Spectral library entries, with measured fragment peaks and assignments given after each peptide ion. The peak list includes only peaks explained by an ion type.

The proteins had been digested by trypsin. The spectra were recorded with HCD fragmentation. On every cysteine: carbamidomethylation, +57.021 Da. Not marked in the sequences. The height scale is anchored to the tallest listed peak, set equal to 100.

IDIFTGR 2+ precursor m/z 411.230
m/z:86.096, rel:100.0, assignment:L/I immonium;
m/z:708.366, rel:36.6, assignment:y6;
m/z:593.338, rel:36.0, assignment:y5;
m/z:480.257, rel:29.2, assignment:y4;
m/z:229.117, rel:16.8, assignment:b2;
m/z:201.124, rel:13.1, assignment:a2;
m/z:333.188, rel:10.7, assignment:y3;
m/z:175.119, rel:7.8, assignment:y1;
m/z:120.081, rel:5.4, assignment:F immonium;
m/z:316.163, rel:5.2, assignment:y3-NH3;
m/z:463.228, rel:3.8, assignment:y4-NH3;
m/z:215.112, rel:2.3, assignment:y2-NH3
Reliability: 98%

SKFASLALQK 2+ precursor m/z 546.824
m/z:129.102, rel:100.0, assignment:y1-H2O;
m/z:120.081, rel:31.6, assignment:F immonium;
m/z:877.511, rel:25.3, assignment:y8;
m/z:216.134, rel:16.7, assignment:b2;
m/z:730.446, rel:13.4, assignment:y7;
m/z:659.403, rel:9.5, assignment:y6;
m/z:459.288, rel:9.0, assignment:y4;
m/z:258.143, rel:8.4, assignment:y2-NH3;
m/z:147.112, rel:7.6, assignment:y1;
m/z:388.252, rel:7.6, assignment:y3;
m/z:363.200, rel:7.1, assignment:b3;
m/z:275.170, rel:6.8, assignment:y2;
m/z:130.085, rel:6.0, assignment:y1-NH3;
m/z:257.160, rel:5.4, assignment:y2-H2O;
m/z:198.123, rel:4.5, assignment:b2-H2O;
m/z:272.160, rel:4.3, assignment:ASL internal;
m/z:572.376, rel:3.7, assignment:y5;
m/z:434.231, rel:2.8, assignment:b4;
m/z:705.385, rel:2.8, assignment:b7
Reliability: 99%

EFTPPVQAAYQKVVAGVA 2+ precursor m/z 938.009
m/z:749.430, rel:100.0, assignment:y15(2+);
m/z:1400.805, rel:22.1, assignment:y14;
m/z:1497.859, rel:16.2, assignment:y15;
m/z:1076.624, rel:15.8, assignment:y11;
m/z:1204.683, rel:14.0, assignment:y12;
m/z:1005.576, rel:12.3, assignment:y10;
m/z:934.545, rel:8.6, assignment:y9;
m/z:700.912, rel:8.3, assignment:y14(2+);
m/z:740.918, rel:7.3, assignment:y15-NH3(2+);
m/z:249.122, rel:7.2, assignment:a2;
m/z:1303.744, rel:5.8, assignment:y13;
m/z:771.481, rel:4.8, assignment:y8;
m/z:277.117, rel:4.7, assignment:b2;
m/z:259.108, rel:4.1, assignment:b2-H2O;
m/z:652.386, rel:4.0, assignment:y13(2+)
Reliability: 90%